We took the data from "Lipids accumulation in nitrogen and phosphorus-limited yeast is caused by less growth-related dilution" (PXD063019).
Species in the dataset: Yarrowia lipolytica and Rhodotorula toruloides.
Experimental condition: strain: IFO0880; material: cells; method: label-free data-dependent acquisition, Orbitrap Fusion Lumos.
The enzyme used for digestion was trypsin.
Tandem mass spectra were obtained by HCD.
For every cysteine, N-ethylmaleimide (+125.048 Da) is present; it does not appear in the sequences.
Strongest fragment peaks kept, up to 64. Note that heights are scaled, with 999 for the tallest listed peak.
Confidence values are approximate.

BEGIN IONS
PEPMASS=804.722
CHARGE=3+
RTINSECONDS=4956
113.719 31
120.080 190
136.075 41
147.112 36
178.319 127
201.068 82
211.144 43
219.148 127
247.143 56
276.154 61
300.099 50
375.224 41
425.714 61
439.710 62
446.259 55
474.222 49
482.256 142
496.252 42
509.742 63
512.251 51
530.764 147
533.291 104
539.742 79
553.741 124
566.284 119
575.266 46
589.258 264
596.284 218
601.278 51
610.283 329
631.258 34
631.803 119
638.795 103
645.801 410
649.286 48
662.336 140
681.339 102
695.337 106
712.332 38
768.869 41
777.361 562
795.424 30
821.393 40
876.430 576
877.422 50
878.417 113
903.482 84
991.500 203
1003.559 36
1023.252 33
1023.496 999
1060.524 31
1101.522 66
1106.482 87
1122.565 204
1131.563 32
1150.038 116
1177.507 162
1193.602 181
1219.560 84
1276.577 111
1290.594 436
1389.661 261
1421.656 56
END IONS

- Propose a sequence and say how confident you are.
  * IPVMGHADGLCAVFVDESAVEK	confident, 99%

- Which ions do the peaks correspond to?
  147.112  y1
276.154  y2
375.224  y3
446.259  y4
533.291  y5
662.336  y6
777.361  y7
876.430  y8
1023.496  y9
512.251  y9++
1122.565  y10
1193.602  y11
1421.656  y12
1150.038  y21++
211.144  b2
821.393  b8
878.417  b9
439.710  b9++
991.500  b10
496.252  b10++
1219.560  b11
610.283  b11++
1290.594  b12
645.801  b12++
1389.661  b13
695.337  b13++
768.869  b14++
601.278  b11-H2O++
219.148  internal VF-CO
247.143  internal VF
300.099  internal CA
120.080  imm F

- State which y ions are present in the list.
  y1, y2, y3, y4, y5, y6, y7, y8, y9, y10, y11, y12 and y21.

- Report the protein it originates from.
  glutamate-5-semialdehyde dehydrogenase (Rt10032_c06g3001, A0A511KHQ6, Rhodotorula toruloides), residues 1113 to 1134 (not unique: other genes encoding it, 2).

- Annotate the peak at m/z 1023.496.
  m/z 1023.496 represents y9, namely the last 9 residues (FVDESAVEK), charge 1+.